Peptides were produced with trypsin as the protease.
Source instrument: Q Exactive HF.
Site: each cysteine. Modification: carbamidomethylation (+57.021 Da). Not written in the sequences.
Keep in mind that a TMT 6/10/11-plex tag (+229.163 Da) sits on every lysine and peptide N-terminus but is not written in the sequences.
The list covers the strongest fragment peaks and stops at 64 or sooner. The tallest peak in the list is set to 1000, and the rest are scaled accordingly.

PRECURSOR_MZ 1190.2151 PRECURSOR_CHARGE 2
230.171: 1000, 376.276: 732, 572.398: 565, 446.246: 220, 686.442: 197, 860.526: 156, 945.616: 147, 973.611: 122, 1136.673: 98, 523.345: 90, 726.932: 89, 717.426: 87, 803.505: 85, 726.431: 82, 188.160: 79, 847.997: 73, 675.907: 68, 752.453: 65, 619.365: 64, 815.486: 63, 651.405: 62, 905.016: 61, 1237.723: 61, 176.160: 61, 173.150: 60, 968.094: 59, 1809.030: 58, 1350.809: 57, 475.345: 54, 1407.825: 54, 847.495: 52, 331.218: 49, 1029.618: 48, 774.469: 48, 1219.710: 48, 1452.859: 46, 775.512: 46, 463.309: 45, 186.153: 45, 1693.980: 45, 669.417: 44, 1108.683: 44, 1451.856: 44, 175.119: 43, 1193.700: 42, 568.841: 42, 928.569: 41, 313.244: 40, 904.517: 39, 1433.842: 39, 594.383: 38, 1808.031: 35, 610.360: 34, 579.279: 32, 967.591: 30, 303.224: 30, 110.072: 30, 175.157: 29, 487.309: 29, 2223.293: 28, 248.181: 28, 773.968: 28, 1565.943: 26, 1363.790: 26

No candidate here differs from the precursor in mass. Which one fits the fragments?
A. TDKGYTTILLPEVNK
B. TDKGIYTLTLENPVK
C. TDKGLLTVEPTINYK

TDKGIYTLTLENPVK, labeled B.

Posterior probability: 0.99
Fragment annotation:
- cleaved tag, 230.17
- a1, 303.22
- b1, 331.22
- y1, 376.28
- b2, 446.25
- y2, 475.35
- y3, 572.40
- b7-H2O++, 610.36
- b7++, 619.37
- y4-NH3, 669.42
- b8++, 675.91
- y4, 686.44
- b9-H2O++, 717.43
- b9++, 726.43
- b9++ isotope, 726.93
- b10-H2O++, 773.97
- b10-H2O++ isotope, 774.47
- a3, 775.51
- b3, 803.51
- y5, 815.49
- b11++, 847.50
- b11++ isotope, 848.00
- b4, 860.53
- b12++, 904.52
- b12++ isotope, 905.02
- y6, 928.57
- a5, 945.62
- y13++, 967.59
- y13++ isotope, 968.09
- b5, 973.61
- y7, 1029.62
- a6, 1108.68
- b6, 1136.67
- b7-H2O, 1219.71
- b7, 1237.72
- b8, 1350.81
- b9-H2O, 1433.84
- b9, 1451.86
- b9 isotope, 1452.86
- b11, 1693.98
- b12, 1808.03
- b12 isotope, 1809.03